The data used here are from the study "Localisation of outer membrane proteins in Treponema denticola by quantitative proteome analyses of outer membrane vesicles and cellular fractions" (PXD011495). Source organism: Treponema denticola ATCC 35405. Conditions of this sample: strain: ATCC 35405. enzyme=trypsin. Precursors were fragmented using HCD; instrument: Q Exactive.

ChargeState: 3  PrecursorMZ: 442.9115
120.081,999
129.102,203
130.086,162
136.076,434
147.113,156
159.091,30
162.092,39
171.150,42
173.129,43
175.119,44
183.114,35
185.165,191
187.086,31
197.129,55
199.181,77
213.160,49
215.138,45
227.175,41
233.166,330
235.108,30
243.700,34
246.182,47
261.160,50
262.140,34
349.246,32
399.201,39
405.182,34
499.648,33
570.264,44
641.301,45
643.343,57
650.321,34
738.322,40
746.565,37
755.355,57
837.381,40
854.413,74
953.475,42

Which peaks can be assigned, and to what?
147.113	y1
262.140	y2
399.201	y3
570.264	y5
641.301	y6
854.413	y8
953.475	y9
261.160	b2
129.102	y1-H2O
130.086	y1-NH3
738.322	y7-NH3
837.381	y8-NH3
233.166	a2
185.165	int. LV-CO
199.181	int. LL-CO
213.160	int. LV
227.175	int. LL
120.081	Imm-F

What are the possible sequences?
FLLVVNAGNHDK 99%

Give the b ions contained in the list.
b2.